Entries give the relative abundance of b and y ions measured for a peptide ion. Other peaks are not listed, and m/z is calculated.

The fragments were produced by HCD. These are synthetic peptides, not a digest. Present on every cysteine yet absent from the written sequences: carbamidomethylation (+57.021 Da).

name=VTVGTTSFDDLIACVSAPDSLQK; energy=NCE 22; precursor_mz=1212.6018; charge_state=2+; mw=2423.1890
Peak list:
147.113[3] = y1 / 201.123[1] = b2 / 275.171[8] = y2 / 388.255[3] = y3 / 458.261[4] = b5 / 475.287[8] = y4 / 559.309[4] = b6 / 646.341[5] = b7 / 687.367[100] = y6 / 758.404[34] = y7
793.409[5] = b8 / 845.436[57] = y8 / 908.436[6] = b9 / 944.505[19] = y9 / 1023.463[7] = b10 / 1063.010[8] = y20^2 / 1104.535[36] = y10 / 1112.544[9] = y21^2 / 1136.547[10] = b11 / 1163.068[3] = y22^2
1175.573[76] = y11 / 1249.631[23] = b12 / 1288.657[20] = y12 / 1320.668[10] = b13 / 1401.741[7] = y13 / 1480.699[6] = b14 / 1516.768[6] = y14 / 1579.767[9] = b15 / 1631.795[8] = y15 / 1666.799[4] = b16
1737.836[8] = b17 / 1778.863[4] = y16 / 1865.895[4] = y17
END

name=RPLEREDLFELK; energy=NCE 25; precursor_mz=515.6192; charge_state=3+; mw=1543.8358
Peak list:
147.113[12] = y1 / 254.161[1] = b2 / 260.197[34] = y2 / 326.698[1] = b5^2 / 367.245[1] = b3 / 389.239[1] = y3 / 391.219[1] = b6^2 / 448.733[11] = b7^2 / 505.275[3] = b8^2 / 525.285[2] = y8^2
536.308[1] = y4 / 578.809[7] = b9^2 / 643.330[100] = b10^2 / 649.392[4] = y5 / 694.875[4] = y11^2 / 699.872[31] = b11^2 / 764.419[1] = y6 / 893.461[1] = y7
END

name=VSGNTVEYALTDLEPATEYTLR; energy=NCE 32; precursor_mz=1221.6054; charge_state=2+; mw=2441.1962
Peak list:
175.119[12] = y1 / 187.108[1] = b2 / 288.203[4] = y2 / 358.172[15] = b4 / 389.251[7] = y3 / 459.220[14] = b5 / 552.314[15] = y4 / 558.288[14] = b6 / 681.357[7] = y5 / 687.331[5] = b7
782.404[7] = y6 / 850.394[3] = b8 / 853.441[3] = y7 / 921.431[4] = b9 / 950.494[100] = y8 / 1034.515[2] = b10 / 1079.537[26] = y9 / 1192.621[33] = y10 / 1307.648[27] = y11 / 1408.695[44] = y12
1521.780[30] = y13 / 1592.817[27] = y14 / 1755.880[14] = y15 / 1884.923[10] = y16 / 1983.991[2] = y17
END

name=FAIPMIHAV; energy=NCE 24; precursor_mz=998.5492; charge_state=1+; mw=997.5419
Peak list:
326.182[43] = y3 / 332.197[1] = b3 / 429.250[1] = b4 / 439.266[11] = y4 / 560.290[16] = b5 / 570.307[1] = y5 / 667.360[100] = y6 / 673.374[26] = b6 / 780.444[10] = y7 / 810.433[46] = b7
851.481[1] = y8 / 881.470[50] = b8
END

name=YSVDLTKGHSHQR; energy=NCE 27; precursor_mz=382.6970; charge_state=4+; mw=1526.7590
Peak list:
175.119[3] = y1 / 220.622[2] = y3^2 / 251.103[3] = b2 / 264.138[4] = y4^2 / 303.178[4] = y2 / 317.502[1] = y8^3 / 332.667[1] = y5^2 / 355.197[4] = y9^3 / 361.178[7] = y6^2 / 393.539[8] = y10^3
425.226[14] = y7^2 / 426.562[10] = y11^3 / 440.236[6] = y3 / 455.573[11] = y12^3 / 465.198[1] = b4 / 475.749[27] = y8^2 / 527.268[9] = y4 / 532.291[22] = y9^2 / 589.805[100] = y10^2 / 639.339[3] = y11^2
664.327[5] = y5 / 721.349[17] = y6 / 849.444[4] = y7 / 950.492[2] = y8
END

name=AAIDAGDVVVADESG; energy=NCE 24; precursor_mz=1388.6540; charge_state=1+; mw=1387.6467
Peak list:
371.193[3] = b4 / 442.230[7] = b5 / 499.251[2] = b6 / 577.246[7] = y6 / 614.278[14] = b7 / 676.315[13] = y7 / 713.346[60] = b8 / 775.383[6] = y8 / 812.415[100] = b9 / 890.410[2] = y9
911.483[84] = b10 / 947.432[5] = y10 / 982.520[41] = b11 / 1018.469[5] = y11 / 1097.547[23] = b12 / 1133.496[5] = y12 / 1226.590[37] = b13 / 1246.580[4] = y13 / 1313.622[23] = b14
END

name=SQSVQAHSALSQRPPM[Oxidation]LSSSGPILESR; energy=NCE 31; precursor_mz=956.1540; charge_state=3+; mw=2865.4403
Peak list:
175.119[31] = y1 / 216.098[100] = b2 / 262.151[61] = y2 / 303.130[48] = b3 / 402.198[9] = b4 / 690.853[15] = b13^2 / 738.353[33] = b7 / 743.882[25] = y14^2 / 771.436[11] = y7 / 825.385[24] = b8
929.478[93] = y17^2 / 945.500[17] = y9 / 986.020[18] = y18^2 / 1009.506[21] = b10 / 1021.539[28] = y19^2 / 1065.055[40] = y20^2 / 1133.584[50] = y21^2 / 1169.103[23] = y22^2 / 1233.132[24] = y23^2
END

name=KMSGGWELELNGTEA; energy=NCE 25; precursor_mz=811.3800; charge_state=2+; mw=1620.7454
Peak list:
219.098[32] = y2 / 320.145[13] = y3 / 377.167[19] = y4 / 491.210[19] = y5 / 566.279[7] = b10^2 / 604.294[23] = y6 / 623.300[17] = b11^2 / 647.297[27] = b6 / 651.811[24] = b12^2 / 702.335[18] = b13^2
733.336[15] = y7 / 766.856[100] = b14^2 / 776.340[28] = b7 / 889.424[51] = b8 / 975.463[7] = y9 / 1018.466[64] = b9 / 1131.550[56] = b10 / 1245.593[32] = b11 / 1302.615[13] = b12 / 1403.662[14] = b13
END

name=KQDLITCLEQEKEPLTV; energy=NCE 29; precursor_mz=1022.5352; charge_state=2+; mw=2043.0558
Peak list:
118.086[2] = y1 / 219.134[29] = y2 / 257.161[11] = b2 / 332.218[4] = y3 / 372.188[19] = b3 / 429.271[100] = y4 / 485.272[22] = b4 / 558.313[14] = y5 / 598.356[45] = b5 / 686.408[15] = y6
699.404[18] = b6 / 743.882[5] = b12^2 / 808.403[51] = b13^2 / 815.451[14] = y7 / 856.930[18] = b14^2 / 859.434[13] = b7 / 913.472[61] = b15^2 / 943.509[7] = y8 / 958.488[6] = y16^2 / 963.996[40] = b16^2
972.518[24] = b8 / 1072.552[14] = y9 / 1101.561[16] = b9 / 1185.636[5] = y10 / 1229.620[17] = b10 / 1345.667[4] = y11 / 1358.662[12] = b11 / 1446.714[11] = y12 / 1486.757[9] = b12
END

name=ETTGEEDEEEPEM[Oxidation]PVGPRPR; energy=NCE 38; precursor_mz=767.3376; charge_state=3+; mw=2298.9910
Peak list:
175.119[33] = y1 / 231.098[32] = b2 / 272.172[32] = y2 / 291.677[23] = y5^2 / 389.738[64] = y7^2 / 463.255[16] = y8^2 / 527.777[12] = y9^2 / 576.303[100] = y10^2 / 582.347[21] = y5 / 640.824[32] = y11^2
705.346[19] = y12^2 / 769.867[37] = y13^2 / 778.468[41] = y7 / 827.380[25] = y14^2 / 891.902[16] = y15^2
END